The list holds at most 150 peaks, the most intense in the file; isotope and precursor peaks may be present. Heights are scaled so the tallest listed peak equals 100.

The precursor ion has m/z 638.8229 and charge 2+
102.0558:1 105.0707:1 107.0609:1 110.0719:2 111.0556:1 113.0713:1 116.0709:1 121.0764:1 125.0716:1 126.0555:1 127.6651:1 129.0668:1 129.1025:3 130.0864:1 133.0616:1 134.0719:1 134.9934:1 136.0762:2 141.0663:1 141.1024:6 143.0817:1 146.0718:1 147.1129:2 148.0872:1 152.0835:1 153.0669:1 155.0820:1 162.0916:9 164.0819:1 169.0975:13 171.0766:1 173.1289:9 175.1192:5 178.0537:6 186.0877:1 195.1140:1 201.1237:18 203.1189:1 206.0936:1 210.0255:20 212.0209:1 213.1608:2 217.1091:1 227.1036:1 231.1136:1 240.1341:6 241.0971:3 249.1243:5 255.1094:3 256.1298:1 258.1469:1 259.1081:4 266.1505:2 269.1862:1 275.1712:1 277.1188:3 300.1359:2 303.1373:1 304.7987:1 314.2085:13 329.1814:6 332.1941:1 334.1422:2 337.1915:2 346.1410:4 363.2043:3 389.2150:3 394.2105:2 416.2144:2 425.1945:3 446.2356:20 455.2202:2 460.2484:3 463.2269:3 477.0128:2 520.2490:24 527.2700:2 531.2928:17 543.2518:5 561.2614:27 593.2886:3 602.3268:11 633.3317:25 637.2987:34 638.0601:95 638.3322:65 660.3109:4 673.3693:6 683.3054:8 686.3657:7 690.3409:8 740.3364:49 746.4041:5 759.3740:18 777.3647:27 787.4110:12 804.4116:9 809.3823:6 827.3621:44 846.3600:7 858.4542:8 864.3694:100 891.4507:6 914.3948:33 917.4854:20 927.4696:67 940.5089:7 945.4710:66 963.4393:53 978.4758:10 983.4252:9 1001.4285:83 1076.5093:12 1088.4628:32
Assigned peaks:
147.1129 y(1)+
275.1712 y(2)+
332.1941 y(3)+
389.2150 y(4)+
446.2356 y(5)+
561.2614 y(6)+
864.3694 y(9)+
963.4393 y(10)+
201.1237 b(2)+
314.2085 b(3)+
129.1025 y(1)-H2O+
130.0864 y(1)-NH3+
258.1469 y(2)-NH3+
846.3600 y(9)-H2O+
173.1289 a(2)+
102.0558 immonium E
Putative peptide: SLLVSSEN[+0.9840]GGGQK [99%]
Modifications: deamidation on N8 | Theoretical neutral mass: 1275.6307 Da | Error: +0.5 ppm | Share of listed intensity explained: 21% | Protein: Uncharacterized protein (CHLRE_02g106300v5, A0A2K3E2N9) | Residues: 209-221 | Stretches of unproven order: S1-L2, S5-E7

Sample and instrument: Taxonomy: Chlamydomonas reinhardtii. Sample details: material: isolated lipid droplets; treatment: nitrogen starvation; genotype: abhd1-2 knockout. The peptides come from proteins digested with trypsin. The instrument was Q Exactive HF.